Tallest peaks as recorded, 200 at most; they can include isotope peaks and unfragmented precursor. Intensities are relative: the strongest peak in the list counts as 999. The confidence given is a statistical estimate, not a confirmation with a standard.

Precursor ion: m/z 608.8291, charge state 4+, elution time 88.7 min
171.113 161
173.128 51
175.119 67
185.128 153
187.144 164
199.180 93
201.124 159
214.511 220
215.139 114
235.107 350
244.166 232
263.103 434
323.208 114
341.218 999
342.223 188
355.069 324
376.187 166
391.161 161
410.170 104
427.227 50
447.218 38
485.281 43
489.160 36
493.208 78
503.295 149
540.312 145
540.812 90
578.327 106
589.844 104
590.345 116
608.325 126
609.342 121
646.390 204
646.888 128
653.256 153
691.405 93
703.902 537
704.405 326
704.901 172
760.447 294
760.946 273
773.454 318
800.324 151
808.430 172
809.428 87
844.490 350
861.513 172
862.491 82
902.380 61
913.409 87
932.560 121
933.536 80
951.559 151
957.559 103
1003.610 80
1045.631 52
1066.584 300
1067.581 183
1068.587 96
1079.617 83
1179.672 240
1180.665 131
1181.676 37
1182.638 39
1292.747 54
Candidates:
- FDQFDFLIDIVPRDELKPPK	0.99
Modifications: none
Monoisotopic mass: 2431.2787 Da
Backbone bonds with an ion: 11 of 19
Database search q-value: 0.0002
From protein: Nuclear transcription factor Y subunit gamma (Nfyc, P70353)
Residues: 108-127
Organism: Mus musculus
Measured neutral mass: 2431.287 Da
Fragment ions:
244.166  y2
341.218  y3
171.113  y3^2
1079.617  y9
540.312  y9^2
589.844  y10^2
646.390  y11^2
703.902  y12^2
760.447  y13^2
263.103  b2
391.161  b3
653.256  b5
800.324  b6
913.409  b7
323.208  y3-18
235.107  a2
376.187  internal DFL
410.170  internal FDF
342.223  y3 13C
540.812  y9^2 13C
590.345  y10^2 13C
646.888  y11^2 13C
704.405  y12^2 13C
704.901  y12^2 13C2
760.946  y13^2 13C

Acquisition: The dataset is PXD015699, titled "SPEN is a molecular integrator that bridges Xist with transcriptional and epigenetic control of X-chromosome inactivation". Source species: Mus musculus. Recorded for this sample: material: nuclear extract; extract: GFP-trap immunoprecipitate. Proteins were subjected to digestion with trypsin. Data were collected with HCD fragmentation on Q Exactive HF-X.